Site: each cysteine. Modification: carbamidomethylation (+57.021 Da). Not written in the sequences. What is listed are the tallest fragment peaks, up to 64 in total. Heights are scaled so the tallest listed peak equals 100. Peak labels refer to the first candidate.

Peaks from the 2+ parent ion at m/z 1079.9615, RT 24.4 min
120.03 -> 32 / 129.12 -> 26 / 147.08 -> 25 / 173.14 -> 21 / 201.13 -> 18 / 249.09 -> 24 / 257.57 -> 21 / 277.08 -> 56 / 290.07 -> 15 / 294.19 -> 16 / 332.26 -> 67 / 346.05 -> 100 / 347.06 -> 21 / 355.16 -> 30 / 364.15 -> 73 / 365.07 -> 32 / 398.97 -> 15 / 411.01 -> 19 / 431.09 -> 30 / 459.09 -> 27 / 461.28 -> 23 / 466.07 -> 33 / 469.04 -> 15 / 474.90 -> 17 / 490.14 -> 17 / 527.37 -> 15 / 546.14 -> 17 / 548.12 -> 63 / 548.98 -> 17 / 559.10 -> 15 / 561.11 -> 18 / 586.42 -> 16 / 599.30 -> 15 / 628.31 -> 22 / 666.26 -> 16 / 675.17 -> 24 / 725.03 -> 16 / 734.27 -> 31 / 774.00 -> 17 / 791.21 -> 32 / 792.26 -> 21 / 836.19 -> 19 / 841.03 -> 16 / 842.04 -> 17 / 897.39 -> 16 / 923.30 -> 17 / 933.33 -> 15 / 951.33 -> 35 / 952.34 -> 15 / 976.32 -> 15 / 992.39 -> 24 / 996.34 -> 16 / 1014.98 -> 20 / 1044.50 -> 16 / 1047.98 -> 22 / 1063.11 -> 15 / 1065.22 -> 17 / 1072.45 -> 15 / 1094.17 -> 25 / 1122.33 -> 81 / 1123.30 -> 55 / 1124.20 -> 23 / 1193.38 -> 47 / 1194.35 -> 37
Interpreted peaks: 129.12 y1-H2O | 147.08 y1 | 249.09 a2 | 277.08 b2 | 332.26 y3 | 346.05 b3-H2O | 364.15 b3 | 459.09 b4-H2O | 461.28 y4 | 546.14 b5-H2O | 548.12 y5 | 548.98 y5 13C | 675.17 b6-H2O | 734.27 y6 | 791.21 y7 | 792.26 y7 13C | 842.04 y15^2 | 951.33 y8 | 952.34 y8 13C | 1065.22 y9 | 1122.33 y10 | 1123.30 y10 13C | 1193.38 y11 | 1194.35 y11 13C
Putative peptide: FESISECLAGNCGWSEGQK
Probability correct: 0.99
Runners-up: none
Mods: only the fixed ones | Molecular formula: C90H135N25O33S2 | Monoisotopic mass: 2157.9096 Da | Matched intensity: 55% | Bond coverage: 13 of 18 | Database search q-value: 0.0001

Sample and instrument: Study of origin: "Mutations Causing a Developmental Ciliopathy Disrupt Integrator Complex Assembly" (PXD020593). Species listed for the study: Drosophila melanogaster and Homo sapiens. Recorded for this sample: strain: S2. Enzyme used for proteolysis: trypsin. The spectra were recorded on Orbitrap Fusion. Fragment m/z values are accurate only to about 0.5.